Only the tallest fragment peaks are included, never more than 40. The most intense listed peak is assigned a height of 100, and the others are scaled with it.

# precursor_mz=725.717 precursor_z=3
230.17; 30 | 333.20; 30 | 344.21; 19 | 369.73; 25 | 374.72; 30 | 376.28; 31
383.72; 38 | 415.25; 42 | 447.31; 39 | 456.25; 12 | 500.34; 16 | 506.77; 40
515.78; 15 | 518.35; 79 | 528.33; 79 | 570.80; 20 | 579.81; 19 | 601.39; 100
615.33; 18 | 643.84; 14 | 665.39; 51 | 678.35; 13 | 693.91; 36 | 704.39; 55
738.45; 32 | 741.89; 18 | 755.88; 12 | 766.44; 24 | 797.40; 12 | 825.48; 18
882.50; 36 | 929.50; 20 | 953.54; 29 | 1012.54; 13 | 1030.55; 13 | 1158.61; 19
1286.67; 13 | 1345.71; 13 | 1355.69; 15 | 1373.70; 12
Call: [TMT6plex]-NAIHTYTQAGSHM[Oxidation]AAK[TMT6plex] (98%)
PTMs: a TMT 6/10/11-plex tag on the N-terminus, oxidation on M13 and a TMT 6/10/11-plex tag on K16; Formula: C88[13C]8H153N25[15N]2O28S; Calculated monoisotopic mass: 2174.1308 Da; Backbone bonds with an ion: 15 of 15; Taxon: Mus musculus; Measured neutral mass: 2174.129 Da; Order not fixed by the main ion series: none
Ions assigned: 376.28 = y1 +K[TMT6plex], 447.31 = y2 +A, 518.35 = y3 +A, 344.21 = b1 +[TMT6plex]-N, 415.25 = b2 +A, 528.33 = b3 +I, 665.39 = b4 +H, 333.20 = b4^2, 766.44 = b5 +T, 383.72 = b5^2, 929.50 = b6 +Y, 1030.55 = b7 +T, 515.78 = b7^2, 1158.61 = b8 +Q, 579.81 = b8^2, 615.33 = b9^2 +A, 1286.67 = b10 +G, 643.84 = b10^2, 1373.70 = b11 +S, 755.88 = b12^2 +H, 601.39 = y4-CH4SO, 825.48 = y6-CH4SO, 882.50 = y7-CH4SO, 953.54 = y8-CH4SO, 374.72 = b5-H2O^2, 456.25 = b6-H2O^2, 1012.54 = b7-H2O, 506.77 = b7-H2O^2, 570.80 = b8-H2O^2, 1355.69 = b11-H2O, 678.35 = b11-H2O^2, 500.34 = a3, 738.45 = a5, 1345.71 = a11, 704.39 = p-CH4SO^3, 230.17 = intact tag

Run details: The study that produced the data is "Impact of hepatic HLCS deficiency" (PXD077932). The analysed material came from Mus musculus. Conditions of this sample: run type: fraction series; material: liver; genotype: Hlcs floxed; time: 24 h fasted; tmt mix: eGFP-injected control and iCre-injected Hlcs liver knockout; fraction: 5. Proteins were cut into peptides with trypsin. Instrument and fragmentation method: Orbitrap Fusion Lumos, HCD.